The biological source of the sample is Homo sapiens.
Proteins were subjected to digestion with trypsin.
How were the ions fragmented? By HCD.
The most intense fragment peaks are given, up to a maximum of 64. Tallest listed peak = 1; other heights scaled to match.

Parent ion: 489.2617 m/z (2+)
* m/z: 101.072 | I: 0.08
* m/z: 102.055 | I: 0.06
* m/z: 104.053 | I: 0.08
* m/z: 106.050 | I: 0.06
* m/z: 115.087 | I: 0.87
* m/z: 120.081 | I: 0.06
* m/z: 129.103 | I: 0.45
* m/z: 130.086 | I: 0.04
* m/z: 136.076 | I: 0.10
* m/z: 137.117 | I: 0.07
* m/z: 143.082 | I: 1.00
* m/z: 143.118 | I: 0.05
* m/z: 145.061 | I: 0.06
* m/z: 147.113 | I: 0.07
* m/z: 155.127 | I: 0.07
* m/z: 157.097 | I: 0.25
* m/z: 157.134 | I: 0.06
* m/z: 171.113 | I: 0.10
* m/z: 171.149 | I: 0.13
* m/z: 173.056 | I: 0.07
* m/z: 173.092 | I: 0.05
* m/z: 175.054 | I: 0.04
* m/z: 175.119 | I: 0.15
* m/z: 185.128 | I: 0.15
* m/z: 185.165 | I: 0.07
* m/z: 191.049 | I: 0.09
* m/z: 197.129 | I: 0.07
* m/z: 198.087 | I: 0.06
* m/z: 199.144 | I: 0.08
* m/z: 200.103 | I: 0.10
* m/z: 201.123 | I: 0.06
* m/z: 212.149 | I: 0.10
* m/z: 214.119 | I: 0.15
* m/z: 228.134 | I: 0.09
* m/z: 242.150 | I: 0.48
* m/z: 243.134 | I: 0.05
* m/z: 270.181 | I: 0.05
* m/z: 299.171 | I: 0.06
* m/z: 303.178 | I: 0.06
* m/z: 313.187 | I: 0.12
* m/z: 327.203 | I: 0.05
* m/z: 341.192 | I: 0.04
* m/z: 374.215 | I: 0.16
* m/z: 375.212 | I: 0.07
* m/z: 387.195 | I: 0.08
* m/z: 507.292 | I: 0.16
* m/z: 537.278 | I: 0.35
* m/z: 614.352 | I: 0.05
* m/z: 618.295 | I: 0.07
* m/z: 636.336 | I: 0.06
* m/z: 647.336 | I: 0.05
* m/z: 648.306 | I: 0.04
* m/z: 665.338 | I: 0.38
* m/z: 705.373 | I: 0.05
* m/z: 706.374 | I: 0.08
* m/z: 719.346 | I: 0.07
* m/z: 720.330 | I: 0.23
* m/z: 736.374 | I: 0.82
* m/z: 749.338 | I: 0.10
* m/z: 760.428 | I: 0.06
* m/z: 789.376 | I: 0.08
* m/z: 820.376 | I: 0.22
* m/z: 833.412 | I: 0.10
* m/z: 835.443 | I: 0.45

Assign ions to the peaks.
175.119 y1+, 303.178 y2+, 374.215 y3+, 537.278 y4+, 665.338 y5+, 736.374 y6+, 835.443 y7+, 143.082 b1+, 242.150 b2+, 313.187 b3+, 648.306 y5-NH3+, 719.346 y6-NH3+, 115.087 a1+, 143.118 VA-CO internal, 171.113 VA internal, 200.103 AQ internal, 299.171 VAQ internal, 101.072 Q immonium, 136.076 Y immonium

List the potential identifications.
  [Carbamyl]-VVAQYAQR (0.99)

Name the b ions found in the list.
b1, b2 and b3.

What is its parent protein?
Superkiller complex protein 3 (SKIC3, Q6PGP7), residues 1202 to 1209.